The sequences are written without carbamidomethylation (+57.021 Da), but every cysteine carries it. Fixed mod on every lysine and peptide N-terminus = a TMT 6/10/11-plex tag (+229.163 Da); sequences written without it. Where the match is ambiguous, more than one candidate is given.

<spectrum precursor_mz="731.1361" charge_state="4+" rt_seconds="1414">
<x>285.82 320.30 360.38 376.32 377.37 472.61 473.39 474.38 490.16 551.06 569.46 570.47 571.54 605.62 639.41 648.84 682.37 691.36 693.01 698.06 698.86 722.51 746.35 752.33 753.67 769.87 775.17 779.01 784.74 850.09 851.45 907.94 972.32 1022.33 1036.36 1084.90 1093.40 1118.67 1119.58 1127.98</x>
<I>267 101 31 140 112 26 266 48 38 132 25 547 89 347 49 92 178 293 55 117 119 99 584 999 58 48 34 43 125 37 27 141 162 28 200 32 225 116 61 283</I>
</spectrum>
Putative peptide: RLKEDILENEDEQNS(+79.97)PPK, secure, 99%
Elemental formula: C114[13C]12H209N29[15N]3O44P
Monoisotopic mass: 2920.5152 Da
Matched intensity: 71%
Cleavages seen: 9 of 17
Observed mass: 2920.515 Da
Residues whose order the peaks leave open: R1-D5, I6-E10
Ion assignments:
285.82: y_3^2
320.30: y_4-H3PO4^2
376.32: y_1
473.39: y_2
474.38: y_2+i
551.06: b_5^2
570.47: y_3
571.54: y_3+i
605.62: b_11^3
639.41: y_4-H3PO4
648.84: b_12^3
691.36: b_13^3
752.33: b_15-H3PO4^3
753.67: y_5-H3PO4
850.09: b_10^2
851.45: y_5
907.94: b_11^2
972.32: b_12^2
1036.36: b_13^2
1093.40: b_14^2
1127.98: b_15-H3PO4^2

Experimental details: Sample source (organism): Homo sapiens. Recorded for this sample: strain: ALL-5 primary acute lymphoblastic leukemia cells; material: cells (G1 phase, elutriated); health: acute lymphoblastic leukemia; medium: Iscove's Modified Dulbecco's Medium with supplements; extract: phosphopeptide enriched (TiO2 and Fe-NTA). Proteins were cut into peptides with trypsin. These spectra were measured on Orbitrap Fusion Lumos. Fragments were measured at unit resolution, so match them within 0.5 m/z.